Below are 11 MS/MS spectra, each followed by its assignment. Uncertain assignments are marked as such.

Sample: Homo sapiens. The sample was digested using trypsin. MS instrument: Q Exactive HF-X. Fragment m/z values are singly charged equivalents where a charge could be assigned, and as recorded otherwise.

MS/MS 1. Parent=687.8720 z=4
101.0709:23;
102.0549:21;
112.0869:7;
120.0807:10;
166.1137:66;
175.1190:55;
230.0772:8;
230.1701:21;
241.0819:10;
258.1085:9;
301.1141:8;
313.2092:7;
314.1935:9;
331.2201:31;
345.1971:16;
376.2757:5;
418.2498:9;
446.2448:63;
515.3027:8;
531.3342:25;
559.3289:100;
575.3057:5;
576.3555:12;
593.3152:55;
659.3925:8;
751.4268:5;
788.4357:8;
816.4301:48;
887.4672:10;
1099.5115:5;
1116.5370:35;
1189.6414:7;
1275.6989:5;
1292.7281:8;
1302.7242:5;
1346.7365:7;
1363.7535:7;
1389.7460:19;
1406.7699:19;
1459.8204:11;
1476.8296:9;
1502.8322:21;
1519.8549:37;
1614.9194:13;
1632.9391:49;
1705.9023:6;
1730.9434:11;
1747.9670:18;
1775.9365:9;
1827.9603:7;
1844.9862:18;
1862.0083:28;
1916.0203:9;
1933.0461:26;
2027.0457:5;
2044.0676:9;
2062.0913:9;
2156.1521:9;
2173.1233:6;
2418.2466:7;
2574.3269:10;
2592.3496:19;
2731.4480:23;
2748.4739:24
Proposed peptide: (+229.16)-DTLQEANDILNNLK(+229.16)DFDRR - very high
Theoretical neutral mass: 2747.4608 Da; Error: -0.7 ppm; Matched intensity: 86%; Stretches of unproven order: N12-D15, F16-D17
Matched peaks: 101.07 is Imm-Q, 102.05 is Imm-E, 112.09 is Imm-R-17, 120.08 is Imm-F, 166.11 is y2^2+, 175.12 is y1, 230.08 is int(ND), 230.17 is intact tag, 258.11 is int(QE), 301.11 is int(AND), 313.21 is y2-18, 314.19 is y2-17, 331.22 is y2, 345.20 is b1, 418.25 is a2, 446.24 is b2, 531.33 is a3, 559.33 is b3, 575.31 is y4-18, 593.32 is y4, 751.43 is y10-18^2+, 788.44 is a5, 816.43 is b5, 887.47 is b6, 1099.51 is b8-17, 1116.54 is b8, 1275.70 is y8-17, 1292.73 is y8, 1389.75 is y9-17, 1406.77 is y9, 1502.83 is y10-17, 1519.85 is y10, 1614.92 is y11-18, 1632.94 is y11, 1730.94 is y12-17, 1747.97 is y12, 1844.99 is y13-17, 1862.01 is y13, 1916.02 is y14-17, 1933.05 is y14, 2044.07 is y15-18, 2062.09 is y15, 2156.15 is b15, 2173.12 is y16-17, 2418.25 is b17, 2748.47 is prec

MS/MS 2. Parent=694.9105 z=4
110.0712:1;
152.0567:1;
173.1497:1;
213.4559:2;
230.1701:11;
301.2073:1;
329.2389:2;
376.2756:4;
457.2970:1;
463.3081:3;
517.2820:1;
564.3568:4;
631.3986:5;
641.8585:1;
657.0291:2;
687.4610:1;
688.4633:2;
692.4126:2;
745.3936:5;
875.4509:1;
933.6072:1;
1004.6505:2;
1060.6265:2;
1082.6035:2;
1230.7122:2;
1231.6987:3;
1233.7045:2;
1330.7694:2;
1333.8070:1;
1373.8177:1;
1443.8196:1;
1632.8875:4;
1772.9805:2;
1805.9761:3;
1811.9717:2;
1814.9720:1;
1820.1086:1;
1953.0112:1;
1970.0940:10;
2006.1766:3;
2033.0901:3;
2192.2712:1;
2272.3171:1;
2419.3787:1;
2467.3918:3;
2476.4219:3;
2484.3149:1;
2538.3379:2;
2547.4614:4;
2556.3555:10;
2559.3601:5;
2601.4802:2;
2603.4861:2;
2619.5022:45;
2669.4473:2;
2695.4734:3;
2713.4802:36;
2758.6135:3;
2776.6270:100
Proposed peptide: (+229.16)-AGVQSVGEK(+229.16)ESLEAAK(+229.16)EK(+229.16) - high
Theoretical neutral mass: 2775.6153 Da; Error: -0.9 ppm; Matched intensity: 41%; Stretches of unproven order: G2-V3, S5-V6, G7-E8, K9-E10, S11-E13, A15-K16
Matched peaks: 230.17 is intact tag, 301.21 is b1, 376.28 is y1, 457.30 is b3, 933.61 is y4, 1004.65 is y5, 1333.81 is y8, 1443.82 is b10, 1772.98 is b13, 1820.11 is y10, 2006.18 is y12, 2192.27 is y14, 2272.32 is b16, 2476.42 is y17, 2776.63 is prec

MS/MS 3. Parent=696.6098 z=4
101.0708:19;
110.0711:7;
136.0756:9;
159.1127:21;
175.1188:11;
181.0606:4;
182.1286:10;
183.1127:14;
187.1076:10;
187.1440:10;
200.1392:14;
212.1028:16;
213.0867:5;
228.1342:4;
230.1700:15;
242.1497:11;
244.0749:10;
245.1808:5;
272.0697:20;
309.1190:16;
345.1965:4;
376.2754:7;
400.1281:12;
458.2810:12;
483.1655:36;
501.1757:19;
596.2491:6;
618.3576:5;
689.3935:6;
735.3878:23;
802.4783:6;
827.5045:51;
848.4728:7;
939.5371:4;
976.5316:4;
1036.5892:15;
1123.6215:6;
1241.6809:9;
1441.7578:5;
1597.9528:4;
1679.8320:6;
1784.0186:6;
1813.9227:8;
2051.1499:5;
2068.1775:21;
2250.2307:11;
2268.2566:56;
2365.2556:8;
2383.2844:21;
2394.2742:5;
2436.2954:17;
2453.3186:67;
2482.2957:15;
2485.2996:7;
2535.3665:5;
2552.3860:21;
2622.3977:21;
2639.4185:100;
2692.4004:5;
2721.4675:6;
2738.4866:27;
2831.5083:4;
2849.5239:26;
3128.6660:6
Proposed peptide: (+229.16)-DIYNLQQPEDSQSPHLASVGSLR - high
Theoretical neutral mass: 2782.4089 Da; Error: +0.4 ppm; Matched intensity: 17%; Stretches of unproven order: Y3-N4, P8-Q12, S18-L22
Matched peaks: 101.07 is Imm-Q, 110.07 is Imm-H, 136.08 is Imm-Y, 175.12 is y1, 230.17 is intact tag, 345.20 is b1, 458.28 is b2, 618.36 is y6, 689.39 is y7, 735.39 is b4, 802.48 is y8, 848.47 is b5, 939.54 is y9, 976.53 is b6, 1036.59 is y10, 1123.62 is y11, 1679.83 is y16

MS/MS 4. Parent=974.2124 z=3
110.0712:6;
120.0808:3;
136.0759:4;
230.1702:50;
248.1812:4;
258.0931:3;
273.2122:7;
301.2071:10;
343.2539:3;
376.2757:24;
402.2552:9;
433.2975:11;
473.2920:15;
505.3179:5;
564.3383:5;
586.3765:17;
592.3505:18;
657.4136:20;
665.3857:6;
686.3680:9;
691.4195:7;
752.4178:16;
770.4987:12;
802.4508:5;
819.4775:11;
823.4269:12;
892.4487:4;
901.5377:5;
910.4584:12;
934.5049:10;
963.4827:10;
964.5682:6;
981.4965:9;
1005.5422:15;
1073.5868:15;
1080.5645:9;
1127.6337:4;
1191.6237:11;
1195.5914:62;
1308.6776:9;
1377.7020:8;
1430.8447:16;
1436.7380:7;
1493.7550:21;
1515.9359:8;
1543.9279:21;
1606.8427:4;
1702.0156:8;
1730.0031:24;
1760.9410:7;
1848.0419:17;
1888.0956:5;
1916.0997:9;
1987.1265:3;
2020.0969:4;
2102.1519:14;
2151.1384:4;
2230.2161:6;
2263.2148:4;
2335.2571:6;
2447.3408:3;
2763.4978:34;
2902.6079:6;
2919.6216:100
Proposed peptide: (+229.16)-ATALAIMGDK(+229.16)LWWADQVSEK(+229.16) - very high
Theoretical neutral mass: 2919.6137 Da; Error: +0.6 ppm; Matched intensity: 51%; Stretches of unproven order: G8-D9
Matched peaks: 230.17 is intact tag, 273.21 is a1, 301.21 is b1, 376.28 is y1, 402.26 is b2, 473.29 is b3, 505.32 is y2, 586.38 is b4, 592.35 is y3, 657.41 is b5, 691.42 is y4, 770.50 is b6, 802.45 is y5-17, 819.48 is y5, 901.54 is b7, 934.50 is y6, 1005.54 is y7, 1073.59 is b9, 1191.62 is y8, 1377.70 is y9, 1430.84 is b10, 1515.94 is a11, 1543.93 is b11, 1702.02 is a12, 1730.00 is b12, 1848.04 is y11, 1888.10 is a13, 1916.10 is b13, 1987.13 is b14, 2020.10 is y13, 2102.15 is b15, 2151.14 is y14, 2230.22 is b16, 2335.26 is y16

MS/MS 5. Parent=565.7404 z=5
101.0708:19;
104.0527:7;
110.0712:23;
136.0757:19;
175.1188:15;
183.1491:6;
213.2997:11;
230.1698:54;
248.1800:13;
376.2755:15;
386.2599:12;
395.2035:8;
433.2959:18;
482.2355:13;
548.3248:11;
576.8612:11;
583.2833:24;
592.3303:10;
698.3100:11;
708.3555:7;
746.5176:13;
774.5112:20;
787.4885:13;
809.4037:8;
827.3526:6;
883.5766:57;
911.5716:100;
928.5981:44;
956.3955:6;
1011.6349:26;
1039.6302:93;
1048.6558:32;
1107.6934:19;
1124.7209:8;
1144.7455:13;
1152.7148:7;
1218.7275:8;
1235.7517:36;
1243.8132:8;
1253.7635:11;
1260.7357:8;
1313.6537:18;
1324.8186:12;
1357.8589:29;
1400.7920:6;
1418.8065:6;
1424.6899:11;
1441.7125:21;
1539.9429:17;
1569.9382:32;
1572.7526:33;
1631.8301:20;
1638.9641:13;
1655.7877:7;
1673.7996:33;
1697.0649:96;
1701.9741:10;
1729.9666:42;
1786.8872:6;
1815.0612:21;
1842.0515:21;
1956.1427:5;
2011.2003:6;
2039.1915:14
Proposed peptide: (+229.16)-YAQVK(+229.16)PDGTYVK(+229.16)PLSNK(+229.16) - high
Theoretical neutral mass: 2823.6670 Da; Error: -0.5 ppm; Matched intensity: 15%; Stretches of unproven order: Y1-Q3, V4-K5, P6-D7, G8-T9, P13-N16
Matched peaks: 101.07 is Imm-Q, 136.08 is Imm-Y, 230.17 is intact tag, 376.28 is y1, 592.33 is b3, 787.49 is y5, 1048.66 is b5, 1144.75 is y6, 1243.81 is y7, 1260.74 is b7, 1400.79 is b9-18, 1418.81 is b9

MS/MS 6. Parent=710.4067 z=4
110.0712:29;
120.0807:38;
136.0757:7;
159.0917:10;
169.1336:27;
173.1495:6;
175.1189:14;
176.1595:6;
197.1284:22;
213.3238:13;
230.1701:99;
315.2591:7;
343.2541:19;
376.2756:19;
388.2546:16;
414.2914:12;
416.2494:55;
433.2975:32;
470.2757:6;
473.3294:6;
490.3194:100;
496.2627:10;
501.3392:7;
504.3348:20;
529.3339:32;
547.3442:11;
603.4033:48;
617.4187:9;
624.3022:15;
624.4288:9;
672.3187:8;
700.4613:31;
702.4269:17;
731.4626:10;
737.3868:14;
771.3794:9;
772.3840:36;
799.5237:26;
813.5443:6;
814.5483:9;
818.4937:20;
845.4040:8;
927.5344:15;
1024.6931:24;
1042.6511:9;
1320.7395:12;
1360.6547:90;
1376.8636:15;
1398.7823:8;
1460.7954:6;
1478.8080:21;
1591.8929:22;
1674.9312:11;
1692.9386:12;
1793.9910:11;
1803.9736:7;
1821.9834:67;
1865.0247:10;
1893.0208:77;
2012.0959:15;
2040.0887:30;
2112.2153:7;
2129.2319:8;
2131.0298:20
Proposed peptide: (+229.16)-FC(+57.02)SLPEK(+229.16)GTLTEAFPVLGGK(+229.16) - very high
Theoretical neutral mass: 2837.5970 Da; Error: +0.3 ppm; Matched intensity: 49%; Stretches of unproven order: F1-S3, P5-K7, G8-T9, P15-V16
Matched peaks: 120.08 is Imm-F, 230.17 is intact tag, 376.28 is y1, 433.30 is y2, 490.32 is y3, 603.40 is y4, 624.30 is b3, 737.39 is b4, 799.52 is y6, 1320.74 is b7, 1460.80 is b9-18, 1478.81 is b9, 1591.89 is b10, 1674.93 is b11-18, 1692.94 is b11, 1793.99 is a12, 1803.97 is b12-18, 1821.98 is b12, 1865.02 is a13, 1893.02 is b13, 2012.10 is a14, 2040.09 is b14

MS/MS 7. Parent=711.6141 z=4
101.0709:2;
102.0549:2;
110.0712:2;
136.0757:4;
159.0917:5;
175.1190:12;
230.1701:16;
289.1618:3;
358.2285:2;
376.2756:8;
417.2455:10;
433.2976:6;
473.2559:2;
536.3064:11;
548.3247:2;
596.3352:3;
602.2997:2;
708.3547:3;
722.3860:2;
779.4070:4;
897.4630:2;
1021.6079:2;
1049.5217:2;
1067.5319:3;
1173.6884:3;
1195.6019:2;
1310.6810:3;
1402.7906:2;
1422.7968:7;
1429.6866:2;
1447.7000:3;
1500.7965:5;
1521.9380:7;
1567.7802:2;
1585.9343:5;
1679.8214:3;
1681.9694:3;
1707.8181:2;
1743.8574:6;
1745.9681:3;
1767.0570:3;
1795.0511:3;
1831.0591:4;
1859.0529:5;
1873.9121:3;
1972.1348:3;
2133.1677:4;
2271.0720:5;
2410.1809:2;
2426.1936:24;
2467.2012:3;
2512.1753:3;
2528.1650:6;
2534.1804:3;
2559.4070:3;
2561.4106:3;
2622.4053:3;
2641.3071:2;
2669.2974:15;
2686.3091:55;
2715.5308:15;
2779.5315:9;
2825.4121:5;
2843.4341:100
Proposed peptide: (+229.16)-FGTEK(+229.16)C(+57.02)EQEEEK(+229.16)EDLER - high
Theoretical neutral mass: 2842.4263 Da; Error: +0.3 ppm; Matched intensity: 34%; Stretches of unproven order: T3-K5, C6-E7, Q8-E9, E10-D14, L15-E16
Matched peaks: 101.07 is Imm-Q, 102.05 is Imm-E, 175.12 is y1, 230.17 is intact tag, 417.25 is y3, 1021.61 is b5, 1310.68 is b7, 1567.78 is b9, 2410.18 is y15, 2467.20 is y16, 2843.43 is prec

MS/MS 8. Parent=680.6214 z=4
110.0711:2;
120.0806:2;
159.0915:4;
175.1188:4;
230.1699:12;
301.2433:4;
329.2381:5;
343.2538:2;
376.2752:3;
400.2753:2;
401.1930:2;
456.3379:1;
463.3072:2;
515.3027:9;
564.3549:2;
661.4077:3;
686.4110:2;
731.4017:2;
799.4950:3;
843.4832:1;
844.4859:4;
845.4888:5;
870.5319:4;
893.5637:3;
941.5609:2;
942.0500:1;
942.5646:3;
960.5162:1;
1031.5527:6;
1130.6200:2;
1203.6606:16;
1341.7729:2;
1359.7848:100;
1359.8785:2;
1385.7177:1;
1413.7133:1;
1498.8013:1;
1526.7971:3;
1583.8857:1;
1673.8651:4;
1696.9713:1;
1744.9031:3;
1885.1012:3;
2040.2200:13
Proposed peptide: (+229.16)-DMASFHERPIIFALSNPTSK(+229.16) - high
Theoretical neutral mass: 2718.4569 Da; Error: -0.1 ppm; Matched intensity: 16%; Stretches of unproven order: D1-I10, L14-N16
Matched peaks: 110.07 is Imm-H, 120.08 is Imm-F, 230.17 is intact tag, 376.28 is y1, 463.31 is y2, 564.35 is y3, 661.41 is y4, 1385.72 is a10, 1413.71 is b10, 1498.80 is a11, 1526.80 is b11, 1673.87 is b12, 1744.90 is b13

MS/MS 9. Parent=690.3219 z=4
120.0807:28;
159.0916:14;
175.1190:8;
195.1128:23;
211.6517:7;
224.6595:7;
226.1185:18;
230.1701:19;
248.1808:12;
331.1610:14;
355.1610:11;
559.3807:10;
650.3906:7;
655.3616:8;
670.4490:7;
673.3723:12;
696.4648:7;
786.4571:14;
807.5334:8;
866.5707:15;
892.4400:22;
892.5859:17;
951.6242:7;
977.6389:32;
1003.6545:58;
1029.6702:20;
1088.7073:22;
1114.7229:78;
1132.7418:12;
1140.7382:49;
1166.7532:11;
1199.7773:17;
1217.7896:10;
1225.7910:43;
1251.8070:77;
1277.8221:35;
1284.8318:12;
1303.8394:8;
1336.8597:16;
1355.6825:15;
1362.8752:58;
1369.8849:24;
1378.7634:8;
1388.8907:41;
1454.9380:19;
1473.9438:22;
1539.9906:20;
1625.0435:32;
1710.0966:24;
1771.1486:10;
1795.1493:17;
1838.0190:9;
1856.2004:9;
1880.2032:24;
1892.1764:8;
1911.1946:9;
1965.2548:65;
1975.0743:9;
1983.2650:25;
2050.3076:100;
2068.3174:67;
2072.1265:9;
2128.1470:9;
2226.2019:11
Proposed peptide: (+229.16)-DNLTLWTADNAGEEGGEAPQEPQS - low
Matched peaks: 159.09 is Imm-W, 230.17 is intact tag, 331.16 is y3, 655.36 is b4-18, 673.37 is b4, 786.46 is b5, 1355.68 is b10-18

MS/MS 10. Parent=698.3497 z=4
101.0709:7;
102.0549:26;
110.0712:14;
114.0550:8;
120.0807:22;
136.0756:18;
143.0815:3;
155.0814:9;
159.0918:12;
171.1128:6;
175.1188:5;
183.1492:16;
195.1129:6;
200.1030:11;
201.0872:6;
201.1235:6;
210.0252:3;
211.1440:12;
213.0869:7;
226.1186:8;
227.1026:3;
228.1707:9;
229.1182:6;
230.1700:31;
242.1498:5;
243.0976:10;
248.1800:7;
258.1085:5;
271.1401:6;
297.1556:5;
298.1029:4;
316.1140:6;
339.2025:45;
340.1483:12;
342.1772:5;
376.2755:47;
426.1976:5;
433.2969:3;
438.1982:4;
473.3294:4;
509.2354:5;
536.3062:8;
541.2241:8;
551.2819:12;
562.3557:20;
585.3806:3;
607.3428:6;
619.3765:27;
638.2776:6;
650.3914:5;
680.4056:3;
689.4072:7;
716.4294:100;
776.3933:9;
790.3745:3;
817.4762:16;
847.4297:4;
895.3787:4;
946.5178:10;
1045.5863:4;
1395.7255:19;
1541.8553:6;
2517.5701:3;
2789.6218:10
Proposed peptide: (+42.01)-AEPLQPDPGAAEDAAAQAVETPGWK(+229.16) - high
Theoretical neutral mass: 2789.3711 Da; Error: -0.5 ppm; Matched intensity: 63%; Stretches of unproven order: L4-A18
Matched peaks: 101.07 is Imm-Q, 102.05 is Imm-E, 114.06 is b1, 159.09 is Imm-W, 200.10 is int(GAA), 226.12 is int(PGA), 230.17 is intact tag, 243.10 is b2, 258.11 is int(DAA), 271.14 is int(AAQ), 297.16 is int(PGAA), 298.10 is int(AED-18), 316.11 is int(AED), 339.20 is int(PLQ), 340.15 is b3, 342.18 is int(AAAQ), 376.28 is y1, 426.20 is int(PGAAE), 438.20 is int(QPDP), 509.24 is int(PDPGAA), 541.22 is int(PGAAED), 551.28 is int(PLQPD), 562.36 is y2, 619.38 is y3, 716.43 is y4, 817.48 is y5, 946.52 is y6, 1045.59 is y7

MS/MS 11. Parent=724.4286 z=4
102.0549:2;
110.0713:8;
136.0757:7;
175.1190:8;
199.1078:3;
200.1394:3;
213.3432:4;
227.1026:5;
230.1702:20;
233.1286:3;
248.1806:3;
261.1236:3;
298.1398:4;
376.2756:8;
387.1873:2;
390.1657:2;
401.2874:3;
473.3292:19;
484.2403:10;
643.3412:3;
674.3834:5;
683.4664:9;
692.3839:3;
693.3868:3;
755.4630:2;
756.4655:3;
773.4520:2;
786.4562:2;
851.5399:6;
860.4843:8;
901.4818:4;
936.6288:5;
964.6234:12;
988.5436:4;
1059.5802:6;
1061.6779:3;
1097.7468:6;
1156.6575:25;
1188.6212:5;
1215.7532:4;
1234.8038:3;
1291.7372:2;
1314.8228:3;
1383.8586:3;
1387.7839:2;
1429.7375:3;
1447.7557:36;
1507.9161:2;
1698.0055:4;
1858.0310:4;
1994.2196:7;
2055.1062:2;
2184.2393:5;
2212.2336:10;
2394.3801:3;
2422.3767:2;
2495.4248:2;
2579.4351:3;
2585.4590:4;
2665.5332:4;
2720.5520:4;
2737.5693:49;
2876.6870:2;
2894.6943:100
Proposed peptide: (+229.16)-GITGVEDK(+229.16)ESWHGK(+229.16)PLPK(+229.16) - very high
Theoretical neutral mass: 2893.6837 Da; Error: +0.5 ppm; Matched intensity: 43%; Stretches of unproven order: G1-I2, G4-E6, K8-E9, S10-W11, G13-K14, P15-L16
Matched peaks: 102.05 is Imm-E, 110.07 is Imm-H, 230.17 is intact tag, 376.28 is y1, 473.33 is y2, 683.47 is y4, 786.46 is b6, 901.48 is b7, 1097.75 is y6, 1234.80 is y7, 1387.78 is b9, 1507.92 is y9, 1994.22 is y11, 2184.24 is a14, 2212.23 is b14, 2394.38 is y15, 2422.38 is b16, 2495.42 is y16, 2894.69 is prec